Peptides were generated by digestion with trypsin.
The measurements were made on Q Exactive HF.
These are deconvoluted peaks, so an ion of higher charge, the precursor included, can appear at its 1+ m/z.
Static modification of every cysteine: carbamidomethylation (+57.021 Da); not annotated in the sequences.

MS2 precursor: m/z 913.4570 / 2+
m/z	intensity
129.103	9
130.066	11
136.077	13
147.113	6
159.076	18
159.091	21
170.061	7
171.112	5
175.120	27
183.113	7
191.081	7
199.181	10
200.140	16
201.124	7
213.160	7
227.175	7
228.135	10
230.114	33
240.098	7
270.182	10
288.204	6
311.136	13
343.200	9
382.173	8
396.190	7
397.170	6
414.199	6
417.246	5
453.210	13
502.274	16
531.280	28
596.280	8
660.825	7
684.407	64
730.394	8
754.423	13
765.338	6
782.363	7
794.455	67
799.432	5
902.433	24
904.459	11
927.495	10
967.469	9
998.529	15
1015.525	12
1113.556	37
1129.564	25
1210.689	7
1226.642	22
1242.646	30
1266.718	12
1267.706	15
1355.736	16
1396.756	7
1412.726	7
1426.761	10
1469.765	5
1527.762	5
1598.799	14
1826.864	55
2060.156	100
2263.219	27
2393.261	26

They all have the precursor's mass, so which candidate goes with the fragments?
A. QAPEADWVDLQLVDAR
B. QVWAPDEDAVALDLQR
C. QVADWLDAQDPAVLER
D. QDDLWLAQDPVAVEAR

C.

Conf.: 0.99
Assigned peaks:
| m/z | ion |
|---|---|
| 159.091 | W immonium |
| 175.120 | y1 |
| 200.140 | a2 |
| 228.135 | b2 |
| 396.190 | b4-H2O |
| 397.170 | b4-NH3 |
| 414.199 | b4 |
| 417.246 | y3 |
| 684.407 | y6 |
| 799.432 | y7 |
| 904.459 | precursor-H2O++ |
| 927.495 | y8 |
| 998.529 | y9 |
| 1113.556 | y10 |
| 1226.642 | y11 |
| 1412.726 | y12 |
| 1527.762 | y13 |
| 1598.799 | y14 |